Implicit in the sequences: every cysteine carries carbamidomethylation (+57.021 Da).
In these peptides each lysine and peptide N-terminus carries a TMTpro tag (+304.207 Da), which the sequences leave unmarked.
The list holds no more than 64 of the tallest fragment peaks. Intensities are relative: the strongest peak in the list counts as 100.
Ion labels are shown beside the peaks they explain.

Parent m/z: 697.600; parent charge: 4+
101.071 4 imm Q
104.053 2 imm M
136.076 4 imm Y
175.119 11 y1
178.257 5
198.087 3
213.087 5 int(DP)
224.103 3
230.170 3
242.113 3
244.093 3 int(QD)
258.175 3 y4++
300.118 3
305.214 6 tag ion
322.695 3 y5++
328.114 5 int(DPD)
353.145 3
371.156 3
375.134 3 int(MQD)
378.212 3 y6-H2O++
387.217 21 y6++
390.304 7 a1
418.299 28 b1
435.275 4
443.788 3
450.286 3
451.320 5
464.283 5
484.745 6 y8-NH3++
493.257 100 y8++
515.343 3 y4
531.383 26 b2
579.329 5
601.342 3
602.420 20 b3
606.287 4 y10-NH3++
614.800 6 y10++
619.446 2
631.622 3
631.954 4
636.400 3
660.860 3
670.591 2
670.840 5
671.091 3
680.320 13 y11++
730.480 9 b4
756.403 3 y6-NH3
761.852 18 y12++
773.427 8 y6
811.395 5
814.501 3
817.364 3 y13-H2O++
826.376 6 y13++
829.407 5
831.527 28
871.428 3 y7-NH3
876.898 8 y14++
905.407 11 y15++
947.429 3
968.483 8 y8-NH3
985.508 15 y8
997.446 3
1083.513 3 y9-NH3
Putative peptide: ILAQM[Oxidation]TGTEYMQDPDEEALRR
Probability correct: 0.98
Molecular formula: C111[13C]7H192N30[15N]2O41S2; Cleavages seen: 15 of 20; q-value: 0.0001; Protein: LIM domain-binding protein 3 (Ldb3, Q9JKS4); Taxon: Mus musculus; Residues whose order the peaks leave open: M5-T6, Q12-D13, P14-D15, A18-R20

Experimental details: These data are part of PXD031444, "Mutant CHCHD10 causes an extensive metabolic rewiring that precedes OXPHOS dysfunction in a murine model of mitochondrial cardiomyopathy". The sample was obtained from Mus musculus. The sample: material: heart. Digestion protease: trypsin. MS instrument: Orbitrap Fusion Lumos | fragmentation: HCD.